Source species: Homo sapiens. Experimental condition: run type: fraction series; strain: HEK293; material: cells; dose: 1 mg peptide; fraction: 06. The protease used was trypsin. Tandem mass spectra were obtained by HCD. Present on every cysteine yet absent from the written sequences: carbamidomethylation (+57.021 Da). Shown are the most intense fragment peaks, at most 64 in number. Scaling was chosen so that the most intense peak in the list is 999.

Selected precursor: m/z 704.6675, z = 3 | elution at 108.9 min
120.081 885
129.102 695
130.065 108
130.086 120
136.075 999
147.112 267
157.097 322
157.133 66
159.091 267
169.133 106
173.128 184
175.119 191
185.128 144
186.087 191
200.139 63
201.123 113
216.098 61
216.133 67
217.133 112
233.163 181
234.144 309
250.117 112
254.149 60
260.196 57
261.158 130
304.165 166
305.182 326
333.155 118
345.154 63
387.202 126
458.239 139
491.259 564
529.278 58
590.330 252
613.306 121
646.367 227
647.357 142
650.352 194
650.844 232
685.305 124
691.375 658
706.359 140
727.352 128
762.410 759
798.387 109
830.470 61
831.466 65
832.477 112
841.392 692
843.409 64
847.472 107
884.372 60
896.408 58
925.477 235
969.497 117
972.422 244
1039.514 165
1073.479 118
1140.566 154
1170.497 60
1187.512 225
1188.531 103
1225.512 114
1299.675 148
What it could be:
* (+43.01)-LFTAHNNMTNYATVWASK [99%]
Calculated monoisotopic mass: 2110.9895 Da; Precursor error: -4.2 ppm; Cleavages seen: 15 of 17; From protein: ATP-dependent RNA helicase A (DHX9, Q08211); Location: 738-755; Residues whose order the peaks leave open: T3-H5
Explained peaks:
120.081 885 imm. F
129.102 695 a1
130.065 108 ?
130.086 120 y1-NH3
136.075 999 imm. Y
147.112 267 y1
157.097 322 b1
157.133 66 ?
159.091 267 imm. W
169.133 106 ?
173.128 184 TV-CO internal
175.119 191 ?
185.128 144 ?
186.087 191 ?
200.139 63 ?
201.123 113 TV internal
216.098 61 TN internal
216.133 67 y2-H2O
217.133 112 ?
233.163 181 ?
234.144 309 y2
250.117 112 ?
254.149 60 ?
260.196 57 ?
261.158 130 ?
304.165 166 b2
305.182 326 y3
333.155 118 ?
345.154 63 WAS internal
387.202 126 b3-H2O
458.239 139 b4-H2O
491.259 564 y4
529.278 58 ?
590.330 252 y5
613.306 121 b5
646.367 227 ?
647.357 142 ?
650.352 194 ?
650.844 232 ?
685.305 124 ?
691.375 658 y6
706.359 140 ?
727.352 128 b6
762.410 759 y7
798.387 109 ?
830.470 61 ?
831.466 65 ?
832.477 112 ?
841.392 692 b7
843.409 64 ?
847.472 107 ?
884.372 60 ?
896.408 58 y16-NH3²⁺
925.477 235 y8
969.497 117 ?
972.422 244 b8
1039.514 165 y9
1073.479 118 b9
1140.566 154 y10
1170.497 60 b10-NH3
1187.512 225 b10
1188.531 103 ?
1225.512 114 ?
1299.675 148 ?